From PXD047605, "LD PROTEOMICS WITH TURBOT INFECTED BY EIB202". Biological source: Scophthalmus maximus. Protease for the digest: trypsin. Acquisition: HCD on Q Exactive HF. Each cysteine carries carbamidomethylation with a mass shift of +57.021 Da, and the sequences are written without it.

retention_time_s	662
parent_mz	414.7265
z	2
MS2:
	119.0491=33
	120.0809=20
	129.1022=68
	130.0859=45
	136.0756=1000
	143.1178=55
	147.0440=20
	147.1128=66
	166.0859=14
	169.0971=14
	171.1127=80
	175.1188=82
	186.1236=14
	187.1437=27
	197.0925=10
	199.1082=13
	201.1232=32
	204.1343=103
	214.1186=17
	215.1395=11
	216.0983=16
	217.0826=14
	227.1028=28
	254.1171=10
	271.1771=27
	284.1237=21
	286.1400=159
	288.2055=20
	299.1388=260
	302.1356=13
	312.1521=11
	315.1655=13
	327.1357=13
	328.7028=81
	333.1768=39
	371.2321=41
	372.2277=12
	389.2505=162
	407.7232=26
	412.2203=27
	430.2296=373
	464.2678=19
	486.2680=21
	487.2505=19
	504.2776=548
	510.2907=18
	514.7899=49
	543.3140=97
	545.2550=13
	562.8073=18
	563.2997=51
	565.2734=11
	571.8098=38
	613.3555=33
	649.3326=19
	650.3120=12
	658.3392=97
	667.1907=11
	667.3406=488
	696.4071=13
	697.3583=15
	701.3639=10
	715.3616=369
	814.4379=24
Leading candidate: LGDIPEGK 0.99
Intensity explained: 32%
Backbone bonds with an ion: 7 of 7
Assigned peaks: 129.1022 y1-H2O | 130.0859 y1-NH3 | 143.1178 a2 | 147.1128 y1 | 171.1127 b2 | 186.1236 y2-H2O | 204.1343 y2 | 284.1237 PEG internal | 286.1400 b3 | 315.1655 y3-H2O | 333.1768 y3 | 412.2203 y4-H2O | 430.2296 y4 | 543.3140 y5 | 658.3392 y6 | 697.3583 y7-H2O | 715.3616 y7